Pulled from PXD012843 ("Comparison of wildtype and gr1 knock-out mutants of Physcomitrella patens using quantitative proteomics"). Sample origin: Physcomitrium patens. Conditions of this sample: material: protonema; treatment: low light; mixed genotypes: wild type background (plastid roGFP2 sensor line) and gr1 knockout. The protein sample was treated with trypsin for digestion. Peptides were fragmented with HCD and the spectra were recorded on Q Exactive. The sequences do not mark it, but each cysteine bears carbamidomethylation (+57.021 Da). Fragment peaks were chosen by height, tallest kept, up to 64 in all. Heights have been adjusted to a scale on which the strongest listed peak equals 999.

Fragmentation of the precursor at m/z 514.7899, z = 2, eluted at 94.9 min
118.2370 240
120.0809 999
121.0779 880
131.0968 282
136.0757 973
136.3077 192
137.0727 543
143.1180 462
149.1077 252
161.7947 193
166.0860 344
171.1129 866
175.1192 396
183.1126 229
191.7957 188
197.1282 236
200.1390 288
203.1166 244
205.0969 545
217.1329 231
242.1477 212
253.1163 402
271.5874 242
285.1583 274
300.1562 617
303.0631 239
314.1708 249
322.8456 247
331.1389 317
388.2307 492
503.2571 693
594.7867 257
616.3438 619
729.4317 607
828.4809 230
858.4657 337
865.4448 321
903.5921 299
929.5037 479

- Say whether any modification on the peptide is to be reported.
  Modifications to report: none.

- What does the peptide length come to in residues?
  Its length is 10 residues.

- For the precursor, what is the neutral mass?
  Using (m/z − 1.00728) × 2, the mass is 1027.565 Da.

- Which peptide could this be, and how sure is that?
  VAELIDAAAR [very high, 99%]

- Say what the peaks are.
  y1 = 175.1192, y4 = 388.2307, y5 = 503.2571, y6 = 616.3438, y7 = 729.4317, y8 = 858.4657, y9 = 929.5037, b2 = 171.1129, b3 = 300.1562, a2 = 143.1180, int. AEL = 314.1708

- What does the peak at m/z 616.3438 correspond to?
  mz=616.3438; ion=y6; description=the last 6 residues (IDAAAR), charge 1+

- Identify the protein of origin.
  PsbP C-terminal domain-containing protein (LOC112278852, A0A2K1L2L6), residues 224 to 233.